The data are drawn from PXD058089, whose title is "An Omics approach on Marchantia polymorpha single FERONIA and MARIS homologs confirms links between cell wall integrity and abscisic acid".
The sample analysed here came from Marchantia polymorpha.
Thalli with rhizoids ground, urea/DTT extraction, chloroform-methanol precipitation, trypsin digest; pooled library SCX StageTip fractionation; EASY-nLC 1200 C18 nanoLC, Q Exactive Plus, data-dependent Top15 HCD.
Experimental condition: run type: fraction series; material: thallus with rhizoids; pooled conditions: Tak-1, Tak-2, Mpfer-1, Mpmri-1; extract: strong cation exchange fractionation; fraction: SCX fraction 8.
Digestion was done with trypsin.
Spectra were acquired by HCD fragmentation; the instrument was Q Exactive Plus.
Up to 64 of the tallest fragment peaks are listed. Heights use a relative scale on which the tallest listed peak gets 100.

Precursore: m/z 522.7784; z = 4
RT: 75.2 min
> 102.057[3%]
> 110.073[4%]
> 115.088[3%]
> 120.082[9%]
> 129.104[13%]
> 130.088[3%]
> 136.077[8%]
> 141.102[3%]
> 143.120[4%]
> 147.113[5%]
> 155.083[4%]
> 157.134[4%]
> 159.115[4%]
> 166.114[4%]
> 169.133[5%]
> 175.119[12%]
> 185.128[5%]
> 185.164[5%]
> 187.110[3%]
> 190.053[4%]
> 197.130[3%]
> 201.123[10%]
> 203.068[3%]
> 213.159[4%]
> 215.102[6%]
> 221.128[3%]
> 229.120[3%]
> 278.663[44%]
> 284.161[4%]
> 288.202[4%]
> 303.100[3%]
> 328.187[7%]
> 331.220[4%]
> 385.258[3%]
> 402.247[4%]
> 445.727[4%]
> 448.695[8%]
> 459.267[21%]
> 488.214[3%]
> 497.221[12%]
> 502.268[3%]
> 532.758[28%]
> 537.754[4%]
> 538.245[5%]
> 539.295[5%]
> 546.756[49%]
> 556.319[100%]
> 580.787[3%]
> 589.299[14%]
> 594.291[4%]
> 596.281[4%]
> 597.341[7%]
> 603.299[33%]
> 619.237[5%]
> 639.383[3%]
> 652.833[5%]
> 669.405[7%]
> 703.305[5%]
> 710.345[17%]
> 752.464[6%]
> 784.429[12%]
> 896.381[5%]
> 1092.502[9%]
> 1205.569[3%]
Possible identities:
1. SDKQHEGGGPVLVDIPGLNR - 99%
Formula: C89H146N28O30; Calculated mass: 2087.0760 Da; Error: +4.1 ppm; Cleavages seen: 12 of 19; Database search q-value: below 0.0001; From protein: C2 DOCK-type domain-containing protein (AXG93_4542s1580, A0A176W0N7); Location: 542-561
Matched peaks: {"y5": 556.319, "b11^2+": 546.756, "y5^2+": 278.663, "b12^2+": 603.299, "y4": 459.267, "b14^2+": 710.345, "b10^2+": 497.221, "y1": 175.119, "y7": 784.429, "int DI-28": 201.123, "b11": 1092.502, "b9^2+": 448.695, "int LVD": 328.187, "y6": 669.405, "int VD": 215.102, "int VL-28": 185.164, "y5-17": 539.295, "b13^2+": 652.833, "int PV-28": 169.133, "b9": 896.381, "b11-17^2+": 538.245, "imm. H": 110.073, "int VL": 213.159, "b12-18^2+": 594.291, "b11-18^2+": 537.754, "b5": 596.281, "y3": 402.247, "b10-18^2+": 488.214, "b2": 203.068, "int PV": 197.130, "int DI": 229.120}